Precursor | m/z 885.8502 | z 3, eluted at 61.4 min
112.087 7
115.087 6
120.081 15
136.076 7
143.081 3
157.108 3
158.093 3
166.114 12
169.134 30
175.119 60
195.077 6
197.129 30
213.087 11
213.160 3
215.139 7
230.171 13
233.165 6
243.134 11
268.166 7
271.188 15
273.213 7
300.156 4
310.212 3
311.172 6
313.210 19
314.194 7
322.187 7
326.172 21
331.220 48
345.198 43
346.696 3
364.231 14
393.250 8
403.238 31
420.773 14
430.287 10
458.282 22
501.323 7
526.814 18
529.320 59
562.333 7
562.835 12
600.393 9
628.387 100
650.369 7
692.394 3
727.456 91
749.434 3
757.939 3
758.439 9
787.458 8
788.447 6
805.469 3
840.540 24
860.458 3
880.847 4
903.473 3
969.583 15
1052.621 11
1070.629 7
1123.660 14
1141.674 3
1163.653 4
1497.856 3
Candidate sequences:
1. (tmt)-DLAVVLETAPVLTALDIFVDRR (confident, 99%)
Modifications: a TMT 6/10/11-plex tag on the N-terminus | Precursor mass error: +2.9 ppm | Explained intensity: 79% | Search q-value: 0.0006 | Measured neutral mass: 2654.529 Da | Order taken from the database: P10-D16, F18-D20
What each peak is:
112.087 7 imm(R-NH3)
115.087 6 n/a
120.081 15 imm(F)
136.076 7 n/a
143.081 3 n/a
157.108 3 y1-H2O
158.093 3 y1-NH3
166.114 12 y2++
169.134 30 internal PV-CO
175.119 60 y1
195.077 6 n/a
197.129 30 internal PV
213.087 11 n/a
213.160 3 internal VL
215.139 7 internal LT
230.171 13 intact tag
233.165 6 n/a
243.134 11 internal LE
268.166 7 internal APV
271.188 15 n/a
273.213 7 n/a
300.156 4 internal ALD
310.212 3 internal PVL
311.172 6 n/a
313.210 19 y2-H2O
314.194 7 y2-NH3
322.187 7 n/a
326.172 21 n/a
331.220 48 y2
345.198 43 b1
346.696 3 y5++
364.231 14 n/a
393.250 8 n/a
403.238 31 y6++
420.773 14 n/a
430.287 10 a2
458.282 22 b2
501.323 7 a3
526.814 18 n/a
529.320 59 b3
562.333 7 n/a
562.835 12 n/a
600.393 9 a4
628.387 100 b4
650.369 7 n/a
692.394 3 n/a
727.456 91 b5
749.434 3 n/a
757.939 3 y13++
758.439 9 n/a
787.458 8 y6-H2O
788.447 6 y6-NH3
805.469 3 y6
840.540 24 b6
860.458 3 n/a
880.847 4 n/a
903.473 3 y7-NH3
969.583 15 b7
1052.621 11 b8-H2O
1070.629 7 b8
1123.660 14 b9-H2O
1141.674 3 b9
1163.653 4 n/a
1497.856 3 y13-NH3

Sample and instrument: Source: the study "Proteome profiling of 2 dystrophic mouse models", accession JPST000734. Species sampled: Mus musculus. Sample conditions: strain: C57BL/6 background; material: tibialis anterior muscle; health: mixed: healthy and Duchenne muscular dystrophy models; multiplexed genotypes: wild type, mdx, mdx52 (3 mice each); fraction: IEF fraction 24. Protein cleavage by trypsin. Which instrument and fragmentation? Q Exactive and HCD.